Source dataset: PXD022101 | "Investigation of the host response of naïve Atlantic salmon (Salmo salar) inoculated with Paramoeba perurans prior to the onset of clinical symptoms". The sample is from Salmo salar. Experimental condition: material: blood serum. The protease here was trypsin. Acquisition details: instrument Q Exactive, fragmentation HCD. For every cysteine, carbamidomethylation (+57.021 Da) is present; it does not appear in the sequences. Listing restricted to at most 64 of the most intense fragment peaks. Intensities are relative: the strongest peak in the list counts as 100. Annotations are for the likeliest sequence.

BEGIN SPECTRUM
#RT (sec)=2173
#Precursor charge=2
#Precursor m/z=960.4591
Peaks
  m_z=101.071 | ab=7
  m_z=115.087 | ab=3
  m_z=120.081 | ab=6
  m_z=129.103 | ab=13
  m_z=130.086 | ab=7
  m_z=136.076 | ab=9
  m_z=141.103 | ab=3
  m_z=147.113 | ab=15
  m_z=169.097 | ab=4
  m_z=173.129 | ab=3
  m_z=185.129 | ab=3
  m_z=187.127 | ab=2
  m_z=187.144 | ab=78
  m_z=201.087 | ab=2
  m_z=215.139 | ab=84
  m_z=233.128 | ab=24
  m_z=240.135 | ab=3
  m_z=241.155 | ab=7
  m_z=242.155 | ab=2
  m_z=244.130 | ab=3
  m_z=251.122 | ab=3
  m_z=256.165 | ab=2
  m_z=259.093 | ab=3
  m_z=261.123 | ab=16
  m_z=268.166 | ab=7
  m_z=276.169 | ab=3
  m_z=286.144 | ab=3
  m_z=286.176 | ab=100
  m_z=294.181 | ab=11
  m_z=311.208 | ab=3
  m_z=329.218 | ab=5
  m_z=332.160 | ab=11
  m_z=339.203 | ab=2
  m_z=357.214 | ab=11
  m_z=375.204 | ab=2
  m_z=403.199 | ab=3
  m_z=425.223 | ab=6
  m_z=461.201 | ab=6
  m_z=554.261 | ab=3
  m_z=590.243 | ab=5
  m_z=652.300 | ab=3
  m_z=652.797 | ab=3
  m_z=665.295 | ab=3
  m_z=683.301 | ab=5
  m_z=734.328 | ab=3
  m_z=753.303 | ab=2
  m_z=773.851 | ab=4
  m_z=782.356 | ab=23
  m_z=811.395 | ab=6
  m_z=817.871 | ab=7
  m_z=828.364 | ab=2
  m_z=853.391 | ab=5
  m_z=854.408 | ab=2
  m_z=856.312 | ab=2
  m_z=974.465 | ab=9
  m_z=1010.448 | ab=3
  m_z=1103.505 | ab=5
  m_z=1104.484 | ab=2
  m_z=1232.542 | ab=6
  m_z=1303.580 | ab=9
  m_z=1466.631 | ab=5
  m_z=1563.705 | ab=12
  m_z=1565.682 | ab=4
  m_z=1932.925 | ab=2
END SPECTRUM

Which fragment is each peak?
{"y1": 147.113, "y2": 294.181, "y3": 425.223, "y4": 554.261, "y5": 683.301, "y6": 811.395, "y7": 974.465, "y8": 1103.505, "y9": 1232.542, "y10": 1303.580, "y10^2+": 652.300, "y11": 1466.631, "y12": 1563.705, "y12^2+": 782.356, "y13^2+": 817.871, "y14^2+": 853.391, "b2": 215.139, "b3": 286.176, "b4": 357.214, "y1-H2O": 129.103, "y1-NH3": 130.086, "y2-H2O": 276.169, "y5-H2O": 665.295, "y12-NH3^2+": 773.851, "b3-H2O": 268.166, "b4-H2O": 339.203, "a2": 187.144, "a4": 329.218, "int. AP-CO": 141.103, "int. AP": 169.097, "int. LA": 185.129, "int. AE": 201.087, "int. PY-CO": 233.128, "int. AAP": 240.135, "int. LAA": 256.165, "int. EE": 259.093, "int. PY": 261.123, "int. APY": 332.160, "int. AAPY": 403.199, "int. PYAE": 461.201, "int. PYAEE": 590.243, "immonium F": 120.081, "immonium Y": 136.076, "y10^2+ M+1": 652.797}

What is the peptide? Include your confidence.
{"TLAAPYAEEYKEQ[+0.9840]MFK": 0.99}